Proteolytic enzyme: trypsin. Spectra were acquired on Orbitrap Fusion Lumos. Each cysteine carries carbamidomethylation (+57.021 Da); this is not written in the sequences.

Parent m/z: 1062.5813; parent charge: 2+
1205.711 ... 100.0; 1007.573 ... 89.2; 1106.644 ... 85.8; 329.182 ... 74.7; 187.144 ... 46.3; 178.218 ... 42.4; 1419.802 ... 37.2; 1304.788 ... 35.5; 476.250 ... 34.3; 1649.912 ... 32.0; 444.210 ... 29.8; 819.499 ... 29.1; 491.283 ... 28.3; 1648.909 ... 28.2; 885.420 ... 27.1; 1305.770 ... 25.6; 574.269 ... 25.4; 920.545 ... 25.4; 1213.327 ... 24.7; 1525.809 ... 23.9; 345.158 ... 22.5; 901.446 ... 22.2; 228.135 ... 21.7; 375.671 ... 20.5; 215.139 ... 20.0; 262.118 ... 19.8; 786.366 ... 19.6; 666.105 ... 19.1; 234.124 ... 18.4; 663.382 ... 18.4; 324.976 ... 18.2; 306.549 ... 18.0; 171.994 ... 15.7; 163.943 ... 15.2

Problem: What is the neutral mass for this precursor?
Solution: With 1.00728 as the proton mass, (m/z − 1.00728) × 2 = 2123.148 Da.

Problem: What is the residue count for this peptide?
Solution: 20 amino acid residues.

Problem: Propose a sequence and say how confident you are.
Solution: TLNFTQDVVVSTSKISGTVK [secure]

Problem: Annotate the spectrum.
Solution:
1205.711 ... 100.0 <y12>; 1007.573 ... 89.2 <y10>; 1106.644 ... 85.8 <y11>; 329.182 ... 74.7 <b3>; 187.144 ... 46.3 <a2>; 178.218 ... 42.4 <unknown>; 1419.802 ... 37.2 <y14>; 1304.788 ... 35.5 <y13>; 476.250 ... 34.3 <b4>; 1649.912 ... 32.0 <y16 isotope>; 444.210 ... 29.8 <internal TQDV>; 819.499 ... 29.1 <y8>; 491.283 ... 28.3 <y5>; 1648.909 ... 28.2 <y16>; 885.420 ... 27.1 <unknown>; 1305.770 ... 25.6 <unknown>; 574.269 ... 25.4 <unknown>; 920.545 ... 25.4 <y9>; 1213.327 ... 24.7 <unknown>; 1525.809 ... 23.9 <unknown>; 345.158 ... 22.5 <unknown>; 901.446 ... 22.2 <b8-H2O>; 228.135 ... 21.7 <internal LN>; 375.671 ... 20.5 <unknown>; 215.139 ... 20.0 <b2>; 262.118 ... 19.8 <internal NF>; 786.366 ... 19.6 <unknown>; 666.105 ... 19.1 <unknown>; 234.124 ... 18.4 <internal NF-CO>; 663.382 ... 18.4 <unknown>; 324.976 ... 18.2 <unknown>; 306.549 ... 18.0 <unknown>; 171.994 ... 15.7 <unknown>; 163.943 ... 15.2 <unknown>

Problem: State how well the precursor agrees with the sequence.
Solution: Referenced to the computed m/z of 1062.5810, the error is +0.3 ppm.

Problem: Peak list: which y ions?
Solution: y5, y8, y9, y10, y11, y12, y13, y14 and y16.